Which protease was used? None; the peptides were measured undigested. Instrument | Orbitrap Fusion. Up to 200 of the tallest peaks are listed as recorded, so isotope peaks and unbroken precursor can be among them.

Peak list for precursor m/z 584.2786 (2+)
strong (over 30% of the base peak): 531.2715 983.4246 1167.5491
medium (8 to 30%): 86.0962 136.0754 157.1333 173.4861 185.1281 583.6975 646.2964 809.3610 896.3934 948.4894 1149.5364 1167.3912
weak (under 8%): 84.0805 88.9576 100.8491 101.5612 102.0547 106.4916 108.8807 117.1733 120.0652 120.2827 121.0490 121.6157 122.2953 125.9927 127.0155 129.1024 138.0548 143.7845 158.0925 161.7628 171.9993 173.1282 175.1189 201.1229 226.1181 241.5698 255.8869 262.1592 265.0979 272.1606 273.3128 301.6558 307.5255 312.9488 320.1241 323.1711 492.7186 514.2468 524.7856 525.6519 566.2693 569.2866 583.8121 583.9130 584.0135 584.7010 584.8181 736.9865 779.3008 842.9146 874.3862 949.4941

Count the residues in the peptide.
10 residues in total.

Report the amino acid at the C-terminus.
R, arginine.

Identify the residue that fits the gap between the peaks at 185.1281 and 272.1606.
Between the peaks lies a gap of 87.0325, matching serine (S), for which the residue mass is 87.0320.

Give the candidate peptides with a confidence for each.
ALSSYDPQMR
Assignment confidence: confident

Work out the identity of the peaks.
175.1189 y1
531.2715 y4
646.2964 y5
809.3610 y6
896.3934 y7
983.4246 y8
185.1281 b2
272.1606 b3
158.0925 y1-NH3
514.2468 y4-NH3
157.1333 a2
1167.5491 prec
173.1282 internal-LS-CO
201.1229 internal-LS
226.1181 internal-PQ
86.0962 imm L/I
136.0754 imm Y